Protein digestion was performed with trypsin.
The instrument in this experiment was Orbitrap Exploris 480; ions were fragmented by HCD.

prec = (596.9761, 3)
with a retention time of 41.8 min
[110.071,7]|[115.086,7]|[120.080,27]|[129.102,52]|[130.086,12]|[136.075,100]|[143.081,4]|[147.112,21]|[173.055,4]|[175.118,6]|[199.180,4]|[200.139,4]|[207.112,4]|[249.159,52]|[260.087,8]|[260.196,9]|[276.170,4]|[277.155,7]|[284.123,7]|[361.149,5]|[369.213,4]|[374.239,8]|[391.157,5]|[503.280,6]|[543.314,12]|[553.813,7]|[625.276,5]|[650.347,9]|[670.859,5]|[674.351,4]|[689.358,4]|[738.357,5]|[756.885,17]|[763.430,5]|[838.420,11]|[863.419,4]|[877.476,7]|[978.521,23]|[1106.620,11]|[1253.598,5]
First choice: LYGDSFKTNLFENIK
Estimated probability: 99%
Modified residues: none
Chemical formula: C83H125N19O25
Matched intensity: 82%
Backbone bonds with an ion: 12 of 14
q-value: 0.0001
Observed mass: 1787.906 Da
Fragment ions:
- 120.080: Imm-F
- 129.102: y1-H2O
- 130.086: y1-NH3
- 136.075: Imm-Y
- 147.112: y1
- 173.055: internal-GD
- 249.159: a2
- 260.087: internal-GDS
- 260.196: y2
- 276.170: internal-FK
- 277.155: b2
- 374.239: y3
- 391.157: internal-FEN
- 503.280: y4
- 553.813: y9++
- 650.347: y5
- 670.859: y11++
- 756.885: y13++
- 763.430: y6
- 838.420: y14++
- 877.476: y7
- 978.521: y8
- 1106.620: y9